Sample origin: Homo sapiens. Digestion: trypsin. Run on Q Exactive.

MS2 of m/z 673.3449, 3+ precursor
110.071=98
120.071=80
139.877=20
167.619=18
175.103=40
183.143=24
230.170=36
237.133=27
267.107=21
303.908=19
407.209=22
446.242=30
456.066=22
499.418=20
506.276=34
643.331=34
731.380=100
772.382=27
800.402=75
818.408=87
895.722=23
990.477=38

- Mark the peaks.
  y3 = 407.209, y4 = 506.276, y5 = 643.331, y6 = 772.382, y8 = 990.477, b2 = 446.242, b5 = 731.380, b6 = 818.408, b6-H2O = 800.402, internal-HV = 237.133, internal-EH = 267.107, immonium H = 110.071, cleaved tag = 230.170

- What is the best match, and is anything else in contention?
  (+229.16)-TDLGDSPLAFEHVMTR
Confidence: almost certain
Runners-up: n/a